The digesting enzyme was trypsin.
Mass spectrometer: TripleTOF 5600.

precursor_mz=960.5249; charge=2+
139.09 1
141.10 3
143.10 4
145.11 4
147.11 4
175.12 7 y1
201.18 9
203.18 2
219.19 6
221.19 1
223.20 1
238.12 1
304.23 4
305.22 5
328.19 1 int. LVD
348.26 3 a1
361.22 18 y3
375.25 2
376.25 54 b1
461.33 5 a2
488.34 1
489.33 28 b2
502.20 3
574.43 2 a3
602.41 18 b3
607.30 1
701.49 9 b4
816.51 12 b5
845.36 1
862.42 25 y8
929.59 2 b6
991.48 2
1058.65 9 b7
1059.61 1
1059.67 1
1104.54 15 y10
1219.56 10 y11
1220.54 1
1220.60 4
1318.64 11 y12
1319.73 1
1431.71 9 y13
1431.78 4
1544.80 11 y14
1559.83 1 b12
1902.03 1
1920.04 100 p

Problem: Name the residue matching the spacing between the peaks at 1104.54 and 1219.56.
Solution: A gap of 115.02 fits aspartate (D), residue mass 115.03.

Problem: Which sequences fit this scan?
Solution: [+304.2054]-AILVDLEPGTMDSVR [very strong, 99%]

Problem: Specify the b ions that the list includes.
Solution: b1, b2, b3, b4, b5, b6, b7 and b12.

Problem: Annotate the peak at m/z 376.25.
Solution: m/z 376.25 is labelled b1, which refers to the first residue (A), charge 1+.

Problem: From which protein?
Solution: Tubulin beta-3 chain (TUBB3, Q13509), residues 63 to 77 (not unique: other genes encoding it, 3).